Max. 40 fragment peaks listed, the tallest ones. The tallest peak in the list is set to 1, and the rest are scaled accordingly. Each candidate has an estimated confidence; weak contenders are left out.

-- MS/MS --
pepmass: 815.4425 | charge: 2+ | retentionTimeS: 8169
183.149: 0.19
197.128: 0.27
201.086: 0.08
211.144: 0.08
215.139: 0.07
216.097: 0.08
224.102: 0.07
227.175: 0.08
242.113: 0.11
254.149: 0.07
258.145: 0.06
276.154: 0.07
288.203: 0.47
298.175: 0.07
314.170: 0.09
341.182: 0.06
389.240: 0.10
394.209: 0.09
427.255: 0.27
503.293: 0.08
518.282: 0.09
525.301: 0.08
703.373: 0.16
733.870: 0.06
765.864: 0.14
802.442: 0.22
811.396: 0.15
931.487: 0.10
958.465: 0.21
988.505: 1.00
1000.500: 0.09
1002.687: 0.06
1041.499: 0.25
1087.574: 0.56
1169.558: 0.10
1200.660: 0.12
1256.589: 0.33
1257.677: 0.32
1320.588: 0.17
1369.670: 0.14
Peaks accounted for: 503.29 y4, 703.37 y6, 802.44 y7, 931.49 y8, 988.51 y9, 1087.57 y10, 1200.66 y11, 1257.68 y12, 242.11 b3-18, 525.30 b6-18, 197.13 internal-TL-18, 201.09 internal-AE, 215.14 internal-TL, 216.10 internal-NT, 314.17 internal-AEI
Potential peptides:
1. ASTLGLVGEVAEINTR (prob. 99%)
Elemental formula: C69H120N20O25; Mass error: -1.8 ppm; Bonds covered: 8 of 15; Protein: Acetylglutamate kinase (argB, P59297); Location: 129-144; Protein's organism: Chlorobaculum tepidum; Precursor neutral mass: 1628.870 Da; Termini: one end was not made by the enzyme

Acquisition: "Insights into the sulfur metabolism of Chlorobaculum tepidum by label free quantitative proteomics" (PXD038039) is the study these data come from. The sample analysed here came from Chlorobaculum tepidum TLS. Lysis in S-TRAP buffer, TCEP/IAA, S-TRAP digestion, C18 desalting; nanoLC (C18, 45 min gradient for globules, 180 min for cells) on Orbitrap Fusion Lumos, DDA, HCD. The sample: material: whole cell lysate; time: 20 hours post incubation. The digest was prepared with trypsin. Acquired with HCD fragmentation.